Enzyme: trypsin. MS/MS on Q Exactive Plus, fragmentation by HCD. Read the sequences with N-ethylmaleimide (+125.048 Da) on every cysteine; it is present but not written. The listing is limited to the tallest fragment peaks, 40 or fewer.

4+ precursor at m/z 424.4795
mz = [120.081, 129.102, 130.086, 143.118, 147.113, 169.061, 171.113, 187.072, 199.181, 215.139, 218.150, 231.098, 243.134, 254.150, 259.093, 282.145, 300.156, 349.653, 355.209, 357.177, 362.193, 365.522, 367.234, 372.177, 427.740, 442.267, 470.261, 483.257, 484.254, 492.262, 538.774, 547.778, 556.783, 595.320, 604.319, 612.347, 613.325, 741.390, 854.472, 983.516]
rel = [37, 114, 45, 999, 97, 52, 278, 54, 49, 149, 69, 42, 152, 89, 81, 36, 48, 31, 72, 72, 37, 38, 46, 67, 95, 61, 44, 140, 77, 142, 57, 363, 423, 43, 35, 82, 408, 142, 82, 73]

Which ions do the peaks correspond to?
129.102: y1-H2O+, 130.086: y1-NH3+, 143.118: a2+, 147.113: y1+, 169.061: internal-EG-H2O, 171.113: b2+, 187.072: internal-EG, 215.139: internal-LE-CO, 218.150: y2+, 231.098: internal-EE-CO, 243.134: internal-LE, 259.093: internal-EE, 282.145: b3-H2O+, 300.156: b3+, 355.209: y3+, 357.177: b4+, 362.193: y6-H2O++, 372.177: internal-IEE, 427.740: y7++, 442.267: a5+, 470.261: b5+, 483.257: y8-H2O++, 484.254: y4+, 492.262: y8++, 547.778: y9-H2O++, 556.783: y9++, 595.320: y5-NH3+, 604.319: y10-H2O++, 612.347: y5+, 613.325: y10++, 741.390: y6+, 854.472: y7+, 983.516: y8+

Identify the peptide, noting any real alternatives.
GLEGIIEEIEKEHAK
Probability: 0.99
Other contenders: none close

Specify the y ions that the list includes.
y1, y2, y3, y4, y5, y6, y7, y8, y9 and y10.

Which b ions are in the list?
b2, b3, b4 and b5.